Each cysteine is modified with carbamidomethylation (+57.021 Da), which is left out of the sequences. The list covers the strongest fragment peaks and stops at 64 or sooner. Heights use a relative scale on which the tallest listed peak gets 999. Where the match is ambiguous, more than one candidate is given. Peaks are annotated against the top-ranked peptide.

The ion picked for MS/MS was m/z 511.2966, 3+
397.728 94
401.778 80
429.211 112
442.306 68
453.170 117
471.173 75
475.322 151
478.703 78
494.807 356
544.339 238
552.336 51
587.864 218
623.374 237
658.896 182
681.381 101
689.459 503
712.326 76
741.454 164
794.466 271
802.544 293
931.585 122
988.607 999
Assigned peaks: 475.322 = y4, 689.459 = y6, 802.544 = y7, 401.778 = y7++, 931.585 = y8, 988.607 = y9, 494.807 = y9++, 544.339 = y10++, 587.864 = y11++, 623.374 = y12++, 658.896 = y13++, 712.326 = b8-H2O, 442.306 = TLKV internal
Possible identities:
* NTAASVGEITLKVTK	99%
Modified residues: none | Calculated monoisotopic mass: 1530.8617 Da | Intensity explained: 77% | Residues whose order the peaks leave open: N1-T2, T10-L11, K12-K15

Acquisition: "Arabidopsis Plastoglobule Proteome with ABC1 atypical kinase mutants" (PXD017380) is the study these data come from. In terms of species, the sample is from Arabidopsis thaliana. enzyme=trypsin. Which instrument? Q Exactive.